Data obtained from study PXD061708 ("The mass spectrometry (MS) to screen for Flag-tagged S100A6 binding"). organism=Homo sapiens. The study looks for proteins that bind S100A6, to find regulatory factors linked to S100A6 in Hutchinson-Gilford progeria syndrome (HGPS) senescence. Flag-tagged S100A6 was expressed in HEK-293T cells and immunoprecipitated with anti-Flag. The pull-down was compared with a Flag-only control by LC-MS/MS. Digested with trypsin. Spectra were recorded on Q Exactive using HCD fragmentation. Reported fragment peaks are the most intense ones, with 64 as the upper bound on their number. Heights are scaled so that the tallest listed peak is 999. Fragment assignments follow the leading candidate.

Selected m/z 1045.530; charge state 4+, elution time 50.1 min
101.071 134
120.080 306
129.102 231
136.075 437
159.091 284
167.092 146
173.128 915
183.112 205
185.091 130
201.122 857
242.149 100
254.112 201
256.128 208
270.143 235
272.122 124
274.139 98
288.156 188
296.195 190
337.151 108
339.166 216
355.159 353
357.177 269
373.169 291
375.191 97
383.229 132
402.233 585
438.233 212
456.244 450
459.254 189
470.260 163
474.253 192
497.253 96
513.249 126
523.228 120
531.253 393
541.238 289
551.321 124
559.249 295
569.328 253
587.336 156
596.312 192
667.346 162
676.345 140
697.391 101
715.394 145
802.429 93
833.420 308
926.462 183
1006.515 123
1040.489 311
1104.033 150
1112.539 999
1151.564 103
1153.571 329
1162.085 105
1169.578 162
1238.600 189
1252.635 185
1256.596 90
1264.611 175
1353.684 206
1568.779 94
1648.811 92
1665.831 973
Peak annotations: 101.07 Q immonium; 120.08 F immonium; 129.10 y1-H2O; 136.08 Y immonium; 159.09 W immonium; 173.13 a2; 183.11 b2-H2O; 185.09 PS internal; 201.12 b2; 242.15 LQ internal; 254.11 PSS-H2O internal; 256.13 PAS internal; 270.14 b3-H2O; 272.12 PSS internal; 274.14 VSS internal; 288.16 b3; 357.18 b4-H2O; 373.17 PSST internal; 402.23 y4; 456.24 b5-H2O; 474.25 b5; 559.25 PSSTW internal; 569.33 b6-H2O; 587.34 b6; 596.31 y5; 667.35 y6; 697.39 b7-H2O; 715.39 b7; 802.43 b8; 833.42 y15 2+; 926.46 y16 2+; 1006.52 b10; 1040.49 y9; 1104.03 y20-NH3 2+; 1112.54 y20 2+; 1151.56 b11-H2O; 1153.57 y10; 1169.58 b11; 1238.60 b12-H2O; 1252.64 y11; 1353.68 y12; 1568.78 y14; 1648.81 y15-NH3; 1665.83 y15
Best candidate: TVSSVLQSGFYSLSSLVTVPSSTWPSQTVIC(+57.02)NVAH(+57.02)PASK
Confidence: 0.70
Other candidates: none
Precursor neutral mass: 4178.091 Da